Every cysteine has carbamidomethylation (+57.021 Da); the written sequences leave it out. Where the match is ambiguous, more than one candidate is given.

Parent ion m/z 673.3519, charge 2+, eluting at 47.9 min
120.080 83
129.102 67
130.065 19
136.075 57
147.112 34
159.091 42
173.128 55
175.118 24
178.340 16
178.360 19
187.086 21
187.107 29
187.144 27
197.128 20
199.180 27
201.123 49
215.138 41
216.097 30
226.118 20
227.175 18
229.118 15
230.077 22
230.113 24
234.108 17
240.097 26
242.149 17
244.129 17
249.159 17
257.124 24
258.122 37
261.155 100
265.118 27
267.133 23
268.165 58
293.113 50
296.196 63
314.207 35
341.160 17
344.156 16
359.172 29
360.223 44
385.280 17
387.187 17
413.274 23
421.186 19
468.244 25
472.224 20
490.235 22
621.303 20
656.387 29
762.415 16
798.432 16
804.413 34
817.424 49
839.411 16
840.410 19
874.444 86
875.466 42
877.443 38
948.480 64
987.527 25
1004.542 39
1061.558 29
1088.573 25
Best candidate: AWTIGPVSLCNK (99%)
PTMs: only the fixed ones
Formula: C60H96N16O17S
Theoretical neutral mass: 1344.6860 Da
Mass error: +2.4 ppm
Matched intensity: 30%
Backbone bonds with an ion: 8 of 11
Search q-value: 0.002
Neutral mass: 1344.689 Da
Order taken from the database: A1-W2, P6-V7, S8-L9
Peak annotations:
147.112	y1
261.155	y2
421.186	y3
621.303	y5
817.424	y7
874.444	y8
987.527	y9
1088.573	y10
258.122	b2
359.172	b3
129.102	y1-H2O
244.129	y2-NH3
341.160	b3-H2O
268.165	internal-IGP
159.091	imm. W

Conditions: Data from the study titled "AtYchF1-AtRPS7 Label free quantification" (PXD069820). The sample originates from Arabidopsis thaliana. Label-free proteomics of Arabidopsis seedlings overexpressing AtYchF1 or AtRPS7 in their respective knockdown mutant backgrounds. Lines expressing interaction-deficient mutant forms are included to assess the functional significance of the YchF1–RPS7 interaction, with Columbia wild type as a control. Sample details: material: whole seedlings; time: 11 days old. Cleaved with trypsin. Fragment spectra were generated by HCD and measured on Orbitrap Fusion Lumos.